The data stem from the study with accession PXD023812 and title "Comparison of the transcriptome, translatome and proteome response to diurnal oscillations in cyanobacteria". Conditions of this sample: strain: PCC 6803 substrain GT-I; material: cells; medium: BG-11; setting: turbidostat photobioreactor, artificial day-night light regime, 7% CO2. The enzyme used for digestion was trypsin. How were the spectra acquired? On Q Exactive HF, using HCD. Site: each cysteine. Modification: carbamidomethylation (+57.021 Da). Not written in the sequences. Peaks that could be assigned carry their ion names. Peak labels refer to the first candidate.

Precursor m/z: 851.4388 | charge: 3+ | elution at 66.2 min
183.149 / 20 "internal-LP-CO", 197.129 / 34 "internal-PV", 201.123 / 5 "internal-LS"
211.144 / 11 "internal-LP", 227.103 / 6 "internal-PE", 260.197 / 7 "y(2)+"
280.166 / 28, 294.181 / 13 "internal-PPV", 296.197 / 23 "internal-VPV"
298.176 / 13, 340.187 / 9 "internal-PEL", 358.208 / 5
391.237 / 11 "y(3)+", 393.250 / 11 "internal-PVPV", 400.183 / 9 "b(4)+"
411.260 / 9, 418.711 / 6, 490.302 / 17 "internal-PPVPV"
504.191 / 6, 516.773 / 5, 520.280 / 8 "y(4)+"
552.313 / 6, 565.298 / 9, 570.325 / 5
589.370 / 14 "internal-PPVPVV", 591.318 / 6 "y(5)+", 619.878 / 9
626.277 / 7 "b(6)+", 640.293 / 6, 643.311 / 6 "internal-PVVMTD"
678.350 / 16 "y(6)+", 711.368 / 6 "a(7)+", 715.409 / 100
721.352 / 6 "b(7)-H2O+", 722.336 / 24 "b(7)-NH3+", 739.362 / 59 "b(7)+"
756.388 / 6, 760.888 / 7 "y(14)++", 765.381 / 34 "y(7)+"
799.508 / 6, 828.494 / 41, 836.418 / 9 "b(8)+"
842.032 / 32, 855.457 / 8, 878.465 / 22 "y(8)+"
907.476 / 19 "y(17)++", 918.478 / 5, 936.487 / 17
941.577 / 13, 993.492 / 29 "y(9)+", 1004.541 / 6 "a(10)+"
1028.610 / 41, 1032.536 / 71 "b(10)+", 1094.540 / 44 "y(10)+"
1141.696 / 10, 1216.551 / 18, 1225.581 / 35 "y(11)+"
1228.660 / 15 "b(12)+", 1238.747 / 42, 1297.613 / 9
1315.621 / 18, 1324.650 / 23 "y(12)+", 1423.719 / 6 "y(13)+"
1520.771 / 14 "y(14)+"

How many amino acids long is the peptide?
24 amino acid residues.

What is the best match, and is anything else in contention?
VGENPELPPVPVVMTDLSSAEMIK (prob. 0.99)